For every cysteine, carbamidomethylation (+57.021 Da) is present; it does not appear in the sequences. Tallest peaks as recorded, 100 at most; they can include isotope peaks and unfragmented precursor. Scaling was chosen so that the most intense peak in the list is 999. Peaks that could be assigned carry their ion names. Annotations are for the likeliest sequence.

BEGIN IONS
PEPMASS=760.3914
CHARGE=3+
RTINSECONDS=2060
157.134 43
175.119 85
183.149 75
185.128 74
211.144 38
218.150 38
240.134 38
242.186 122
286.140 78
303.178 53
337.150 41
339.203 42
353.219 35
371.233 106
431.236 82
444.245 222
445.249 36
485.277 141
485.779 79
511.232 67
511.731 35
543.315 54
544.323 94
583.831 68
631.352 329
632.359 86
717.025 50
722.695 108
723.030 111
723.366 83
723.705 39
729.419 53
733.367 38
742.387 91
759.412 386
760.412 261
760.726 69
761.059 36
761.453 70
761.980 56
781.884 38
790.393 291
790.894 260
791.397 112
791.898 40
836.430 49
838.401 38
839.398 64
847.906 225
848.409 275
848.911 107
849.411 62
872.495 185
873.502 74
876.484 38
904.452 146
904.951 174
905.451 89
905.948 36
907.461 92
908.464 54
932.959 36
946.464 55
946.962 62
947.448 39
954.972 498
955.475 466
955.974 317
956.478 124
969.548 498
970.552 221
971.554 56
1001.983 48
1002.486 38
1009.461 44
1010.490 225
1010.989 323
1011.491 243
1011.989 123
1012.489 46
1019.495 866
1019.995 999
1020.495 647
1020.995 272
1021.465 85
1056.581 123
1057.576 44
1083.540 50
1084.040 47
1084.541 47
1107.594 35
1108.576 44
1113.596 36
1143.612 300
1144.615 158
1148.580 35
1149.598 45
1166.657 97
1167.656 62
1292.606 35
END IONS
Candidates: not identified

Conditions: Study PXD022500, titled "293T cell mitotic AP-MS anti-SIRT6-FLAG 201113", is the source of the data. The sample analysed here came from Homo sapiens. Conditions of this sample: strain: HEK293T; material: cells; treatment: paclitaxel (mitotic arrest); time: mitosis; medium: DMEM with 10% fetal bovine serum; extract: anti-FLAG immunoprecipitation, in-gel digest. Digestion was done with trypsin. The spectra come from Q Exactive HF, and fragmentation was by HCD.